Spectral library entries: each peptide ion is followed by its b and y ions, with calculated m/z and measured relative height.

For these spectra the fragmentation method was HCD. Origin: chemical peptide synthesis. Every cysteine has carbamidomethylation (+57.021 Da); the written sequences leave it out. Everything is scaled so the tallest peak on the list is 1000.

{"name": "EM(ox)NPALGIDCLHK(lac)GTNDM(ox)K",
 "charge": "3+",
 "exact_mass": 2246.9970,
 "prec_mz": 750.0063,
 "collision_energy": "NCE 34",
 "mass_to_charge": [294.148, 277.085, 147.113, 881.403, 1018.462, 681.287, 391.128, 509.735, 672.302],
 "rel": [1000, 816, 787, 595, 530, 456, 255, 207, 196],
 "annotation": ["y2", "b2", "y1", "y7", "y8", "y6", "b3", "y8++", "b6"]}

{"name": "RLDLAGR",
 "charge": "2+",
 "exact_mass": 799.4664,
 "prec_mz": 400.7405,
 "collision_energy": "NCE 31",
 "mass_to_charge": [175.119, 416.262, 385.219, 644.373, 626.362, 569.341, 531.289, 498.303, 270.192, 303.178, 232.140, 285.174, 313.685],
 "rel": [1000, 528, 492, 258, 201, 198, 181, 132, 65, 44, 23, 20, 6],
 "annotation": ["y1", "y4", "b3", "y6", "b6", "b5", "y5", "b4", "b2", "y3", "y2", "b5++", "b6++"]}

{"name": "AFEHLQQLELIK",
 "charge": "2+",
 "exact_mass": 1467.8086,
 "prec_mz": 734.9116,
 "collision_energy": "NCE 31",
 "mass_to_charge": [147.113, 561.338, 1096.542, 485.214, 260.197, 598.298, 967.500, 854.416, 871.525, 373.281, 726.357, 984.609, 219.113, 548.775, 743.466, 1121.668, 1209.626, 605.317, 484.253, 427.711, 1322.710, 625.859, 699.393, 372.237],
 "rel": [1000, 674, 524, 489, 385, 344, 343, 283, 270, 264, 244, 236, 235, 224, 217, 159, 114, 94, 80, 59, 56, 29, 28, 27],
 "annotation": ["y1", "y9++", "b9", "b4", "y2", "b5", "b8", "b7", "y7", "y3", "b6", "y8", "b2", "b9++", "y6", "y9", "b10", "b10++", "b8++", "b7++", "b11", "y10++", "y11++", "y6++"]}

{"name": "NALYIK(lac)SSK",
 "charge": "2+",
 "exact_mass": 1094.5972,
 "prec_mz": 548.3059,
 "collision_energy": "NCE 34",
 "mass_to_charge": [797.440, 910.524, 521.293, 634.377, 186.087, 299.171, 321.177, 147.113, 234.145, 981.562, 399.224, 462.235, 317.692],
 "rel": [1000, 553, 530, 502, 457, 406, 284, 142, 80, 53, 26, 21, 10],
 "annotation": ["y6", "y7", "y4", "y5", "b2", "b3", "y3", "y1", "y2", "y8", "y6++", "b4", "y5++"]}

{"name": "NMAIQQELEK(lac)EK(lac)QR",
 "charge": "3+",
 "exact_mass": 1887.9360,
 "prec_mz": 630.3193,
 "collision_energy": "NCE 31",
 "mass_to_charge": [175.119, 303.178, 246.091, 832.452, 961.495, 632.336, 503.294, 317.128, 1459.739, 686.329, 1074.579, 815.372, 481.251, 1331.680, 602.314],
 "rel": [1000, 318, 274, 268, 260, 190, 120, 88, 63, 55, 34, 31, 19, 15, 11],
 "annotation": ["y1", "y2", "b2", "y5", "y6", "y4", "y3", "b3", "y10", "b6", "y7", "b7", "y6++", "y9", "y8++"]}

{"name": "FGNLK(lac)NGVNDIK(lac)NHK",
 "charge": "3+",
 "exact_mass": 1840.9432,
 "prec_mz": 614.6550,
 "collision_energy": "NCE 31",
 "mass_to_charge": [319.140, 147.113, 598.331, 940.485, 398.215, 205.097, 520.280, 432.224, 848.426, 548.791, 413.725, 284.172, 1096.575, 711.415, 356.211, 632.340, 470.746, 451.740, 902.473],
 "rel": [1000, 971, 965, 908, 896, 448, 433, 392, 375, 371, 338, 312, 284, 256, 162, 130, 125, 34, 24],
 "annotation": ["b3", "y1", "y4", "y7", "y3", "b2", "y8++", "b4", "b14++", "y9++", "y6++", "y2", "y9", "y5", "y5++", "b5", "y7++", "b8++", "b8"]}

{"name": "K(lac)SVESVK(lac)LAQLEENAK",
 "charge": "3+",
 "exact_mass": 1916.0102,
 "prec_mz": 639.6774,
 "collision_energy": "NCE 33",
 "mass_to_charge": [815.438, 147.113, 332.193, 590.278, 703.362, 902.458, 461.235, 218.150],
 "rel": [1000, 946, 405, 345, 329, 232, 214, 123],
 "annotation": ["y14++", "y1", "y3", "y5", "y6", "y8", "y4", "y2"]}